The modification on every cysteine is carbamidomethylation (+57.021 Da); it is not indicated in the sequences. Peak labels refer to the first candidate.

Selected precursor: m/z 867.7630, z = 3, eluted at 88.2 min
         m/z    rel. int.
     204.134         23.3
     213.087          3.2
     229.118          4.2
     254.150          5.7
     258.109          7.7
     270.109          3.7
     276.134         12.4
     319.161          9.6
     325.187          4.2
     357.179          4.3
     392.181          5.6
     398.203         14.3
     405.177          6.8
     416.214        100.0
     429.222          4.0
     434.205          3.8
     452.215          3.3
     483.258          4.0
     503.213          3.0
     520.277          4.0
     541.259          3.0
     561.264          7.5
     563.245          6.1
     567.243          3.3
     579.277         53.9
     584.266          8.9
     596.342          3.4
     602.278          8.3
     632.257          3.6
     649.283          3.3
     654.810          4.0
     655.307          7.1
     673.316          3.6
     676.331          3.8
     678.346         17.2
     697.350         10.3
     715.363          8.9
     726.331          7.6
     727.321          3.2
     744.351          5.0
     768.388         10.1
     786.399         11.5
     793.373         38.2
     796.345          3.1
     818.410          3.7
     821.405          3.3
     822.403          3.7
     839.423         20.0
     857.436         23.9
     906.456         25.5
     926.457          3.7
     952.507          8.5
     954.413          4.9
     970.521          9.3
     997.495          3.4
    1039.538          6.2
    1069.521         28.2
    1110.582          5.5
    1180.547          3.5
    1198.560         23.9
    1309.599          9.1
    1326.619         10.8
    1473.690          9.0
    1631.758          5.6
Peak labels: 204.134 is y2; 319.161 is y3; 416.214 is y4; 579.277 is y5; 678.346 is y6; 793.373 is y7; 906.456 is y8; 1069.521 is y9; 1198.560 is y10; 1326.619 is y11; 1473.690 is y12; 1631.758 is y14; 229.118 is b2; 357.179 is b3; 602.278 is b6; 715.363 is b7; 786.399 is b8; 857.436 is b9; 970.521 is b10; 398.203 is y4-H2O; 561.264 is y5-H2O; 1180.547 is y10-H2O; 1309.599 is y11-NH3; 654.810 is y11-H2O^2+; 655.307 is y11-NH3^2+; 584.266 is b6-H2O; 697.350 is b7-H2O; 768.388 is b8-H2O; 839.423 is b9-H2O; 952.507 is b10-H2O; 1039.538 is b11-H2O; 1110.582 is b12-H2O; 213.087 is internal PD; 258.109 is internal QE; 270.109 is internal PDG; 276.134 is internal FQ; 392.181 is internal YLD; 405.177 is internal FQE; 434.205 is internal SAFQ
Assignment: LDQSGTIAAISAFQEYLDVYPDGK (prob. 99%)
Bond coverage: 18 of 23

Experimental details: The sample was obtained from Segatella baroniae B14. Conditions of this sample: strain: B14; material: cells; medium: M2-B. Enzyme used for proteolysis: trypsin. Recorded with HCD fragmentation (instrument: Q Exactive HF).